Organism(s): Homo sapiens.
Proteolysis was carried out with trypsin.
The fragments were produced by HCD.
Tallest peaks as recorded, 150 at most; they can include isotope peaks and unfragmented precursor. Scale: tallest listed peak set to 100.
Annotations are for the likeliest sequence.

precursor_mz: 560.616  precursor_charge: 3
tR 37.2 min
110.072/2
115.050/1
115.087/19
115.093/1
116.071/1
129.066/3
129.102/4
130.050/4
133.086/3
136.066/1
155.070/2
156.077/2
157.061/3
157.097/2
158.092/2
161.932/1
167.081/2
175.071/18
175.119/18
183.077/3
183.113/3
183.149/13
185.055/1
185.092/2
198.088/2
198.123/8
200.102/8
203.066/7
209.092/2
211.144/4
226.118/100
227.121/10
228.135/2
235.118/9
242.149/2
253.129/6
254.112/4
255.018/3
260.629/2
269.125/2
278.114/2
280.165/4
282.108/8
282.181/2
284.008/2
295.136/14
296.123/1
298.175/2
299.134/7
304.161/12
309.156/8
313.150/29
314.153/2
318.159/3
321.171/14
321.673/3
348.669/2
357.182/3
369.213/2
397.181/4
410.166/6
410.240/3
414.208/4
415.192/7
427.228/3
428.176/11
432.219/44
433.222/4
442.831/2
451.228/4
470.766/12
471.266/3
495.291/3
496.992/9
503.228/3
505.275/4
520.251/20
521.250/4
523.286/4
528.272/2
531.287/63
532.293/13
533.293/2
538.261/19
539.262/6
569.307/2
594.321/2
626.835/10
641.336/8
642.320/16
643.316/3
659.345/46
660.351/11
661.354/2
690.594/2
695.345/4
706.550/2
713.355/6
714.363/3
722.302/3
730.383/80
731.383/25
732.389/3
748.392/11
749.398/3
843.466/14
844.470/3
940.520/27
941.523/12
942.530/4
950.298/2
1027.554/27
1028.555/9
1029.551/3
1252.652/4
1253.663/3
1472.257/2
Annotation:
157.10 int(SP-CO)
158.09 y(1)-NH3
167.08 int(SP-H2O)
175.07 a(2)
175.12 y(1)
183.15 int(PL-CO)
185.06 b(2)-H2O
185.09 int(SP)
198.12 int(PQ-CO)
200.10 int(AQ)
203.07 b(2)
211.14 int(PL)
226.12 int(PQ)
227.12 int(PQ) isotope
228.14 int(QV)
280.17 int(SPL-H2O)
282.11 b(3)-H2O
282.18 int(PLA)
298.18 int(SPL)
304.16 y(2)
313.15 int(SPQ)
314.15 int(SPQ) isotope
321.17 y(5)-H2O²⁺
321.67 y(5)-H2O²⁺ isotope
357.18 y(6)-NH3²⁺
369.21 int(SPLA)
410.17 b(4)-H2O
410.24 int(PLAQ)
414.21 y(3)-H2O
415.19 y(3)-NH3
427.23 int(AQVQ)
428.18 b(4)
432.22 y(3)
433.22 y(3) isotope
451.23 int(PQPQ)
470.77 y(8)²⁺
471.27 y(8)²⁺ isotope
505.28 y(9)-H2O²⁺
523.29 int(PQSPL)
531.29 y(4)
532.29 y(4) isotope
533.29 y(4) 2nd isotope
538.26 int(PQPQS)
539.26 int(PQPQS) isotope
569.31 y(10)-H2O²⁺
594.32 int(PQSPLA)
626.84 y(11)²⁺
641.34 y(5)-H2O
642.32 y(5)-NH3
659.35 y(5)
660.35 y(5) isotope
661.35 y(5) 2nd isotope
713.36 y(6)-NH3
714.36 y(6)-NH3 isotope
722.30 b(7)-H2O
730.38 y(6)
731.38 y(6) isotope
732.39 y(6) 2nd isotope
843.47 y(7)
844.47 y(7) isotope
940.52 y(8)
941.52 y(8) isotope
942.53 y(8) 2nd isotope
1027.55 y(9)
1028.56 y(9) isotope
1029.55 y(9) 2nd isotope
1252.65 y(11)
1253.66 y(11) isotope
ID: DSPQPQSPLAQVQER
P(correct): 99%
Modified residues: none
Monoisotopic mass: 1678.8275 Da
Matched intensity: 80%
Protein: Protein FAM170A (FAM170A, A1A519)
Residues: 78-92
Species: Homo sapiens
Measured neutral mass: 1678.826 Da